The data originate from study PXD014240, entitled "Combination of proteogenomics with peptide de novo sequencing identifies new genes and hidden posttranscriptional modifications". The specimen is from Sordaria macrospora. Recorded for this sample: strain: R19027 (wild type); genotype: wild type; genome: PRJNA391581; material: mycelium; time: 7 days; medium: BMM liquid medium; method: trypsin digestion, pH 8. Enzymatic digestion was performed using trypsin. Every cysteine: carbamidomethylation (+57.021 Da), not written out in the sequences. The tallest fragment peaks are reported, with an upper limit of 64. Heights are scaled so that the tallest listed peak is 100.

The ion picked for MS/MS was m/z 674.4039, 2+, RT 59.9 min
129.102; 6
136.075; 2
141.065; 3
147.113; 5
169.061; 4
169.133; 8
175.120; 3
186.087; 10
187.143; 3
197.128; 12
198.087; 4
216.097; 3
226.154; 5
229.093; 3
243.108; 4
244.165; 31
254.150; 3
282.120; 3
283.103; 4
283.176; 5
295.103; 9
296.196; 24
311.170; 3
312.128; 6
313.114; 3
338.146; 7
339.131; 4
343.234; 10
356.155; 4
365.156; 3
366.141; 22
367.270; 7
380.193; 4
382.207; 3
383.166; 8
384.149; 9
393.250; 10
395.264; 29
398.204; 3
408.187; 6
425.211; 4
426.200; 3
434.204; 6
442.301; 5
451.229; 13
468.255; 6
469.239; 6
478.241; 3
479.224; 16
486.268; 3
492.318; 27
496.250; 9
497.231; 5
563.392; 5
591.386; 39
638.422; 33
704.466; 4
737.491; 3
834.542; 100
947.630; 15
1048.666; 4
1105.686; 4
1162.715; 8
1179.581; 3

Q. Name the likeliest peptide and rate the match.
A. ANGGTLPVPVVVPK
P(correct): 0.98

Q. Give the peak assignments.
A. 834.54 [y(8)+]; 591.39 [PVPVVV internal]; 638.42 [y(6)+]; 244.17 [y(2)+]; 395.26 [VPVV internal]; 492.32 [PVPVV internal]; 296.20 [VPV internal]; 947.63 [y(9)+]; 197.13 [PV internal]; 186.09 [b(2)+]; 393.25 [PVPV internal]; 343.23 [y(3)+]; 384.15 [b(5)-NH3+]; 496.25 [b(6)-H2O+]; 383.17 [b(5)-H2O+]; 169.13 [PV-CO internal]; 1162.72 [y(12)+]; 129.10 [y(1)-H2O+]; 497.23 [b(6)-NH3+]; 442.30 [y(4)+]; 226.15 [y(2)-H2O+]; 147.11 [y(1)+]; 1048.67 [y(10)+]; 283.10 [b(4)-NH3+]; 169.06 [b(2)-NH3+]; 1105.69 [y(11)+]; 243.11 [b(3)+]; 198.09 [GGT-H2O internal]; 216.10 [GGT internal]; 229.09 [NGG internal]; 737.49 [y(7)+]; 282.12 [b(4)-H2O+]

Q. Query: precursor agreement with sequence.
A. Against the calculated m/z of 674.4034, the error is +0.8 ppm.

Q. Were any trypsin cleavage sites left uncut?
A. No, none.

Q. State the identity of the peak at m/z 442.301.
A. m/z 442.301, ion y(4)+, the last 4 residues (VVPK), charge 1+.

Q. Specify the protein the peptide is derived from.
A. Uncharacterized protein (SMACR_06370, A0A8S8ZKF2), residues 160 to 173.